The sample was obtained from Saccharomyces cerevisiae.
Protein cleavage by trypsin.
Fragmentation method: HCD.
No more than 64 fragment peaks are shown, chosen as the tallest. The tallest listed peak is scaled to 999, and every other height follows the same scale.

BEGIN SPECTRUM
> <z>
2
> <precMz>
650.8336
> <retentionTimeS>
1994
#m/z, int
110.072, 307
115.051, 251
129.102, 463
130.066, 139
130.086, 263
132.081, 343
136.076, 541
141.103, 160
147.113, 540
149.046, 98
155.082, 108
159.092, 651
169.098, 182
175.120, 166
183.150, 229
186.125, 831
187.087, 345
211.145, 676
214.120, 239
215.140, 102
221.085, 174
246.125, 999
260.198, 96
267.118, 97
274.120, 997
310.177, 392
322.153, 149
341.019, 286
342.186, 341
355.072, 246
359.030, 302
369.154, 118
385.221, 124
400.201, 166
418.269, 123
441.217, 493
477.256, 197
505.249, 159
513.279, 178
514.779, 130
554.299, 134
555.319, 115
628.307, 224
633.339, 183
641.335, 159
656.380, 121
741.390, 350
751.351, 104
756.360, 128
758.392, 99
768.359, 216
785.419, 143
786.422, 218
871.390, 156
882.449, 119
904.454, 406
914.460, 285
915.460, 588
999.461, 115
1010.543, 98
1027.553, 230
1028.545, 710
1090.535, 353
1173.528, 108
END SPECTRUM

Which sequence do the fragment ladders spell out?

Converting the precursor at m/z 650.8336 (2+) to neutral mass gives 1299.653 Da.

Here is the y series, read from the C-terminus and starting from water plus a proton (19.018):
y1 147.113: +128.095 = K
y2 260.198: +113.085 = L/I
y4 418.269: +158.071 = maybe A + S, or G + T; order not shown
y5 555.319: +137.050 = H
y6 656.380: +101.061 = T
y7 785.419: +129.039 = E
y8 914.460: +129.041 = E
y9 1027.553: +113.093 = L/I
How far from the last y ion to MH+? 273.11 = maybe S + W; order not shown

Together the steps give {273.11}LEETH{158.071}LK, with each open stretch written as its mass. Read L as L or I.

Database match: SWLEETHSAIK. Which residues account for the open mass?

SW accounts for the 273.11 gap (calc. 273.111).
SA accounts for the 158.071 gap (calc. 158.069).
Whole peptide: calculated 1299.646 Da, measured 1299.653.

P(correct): 0.99
Ions assigned:
  110.07 H immonium
  129.10 y1-18
  130.09 y1-17
  147.11 y1
  159.09 W immonium
  246.13 a2
  260.20 y2
  274.12 b2
  418.27 y4
  555.32 y5
  656.38 y6
  785.42 y7
  914.46 y8
  1027.55 y9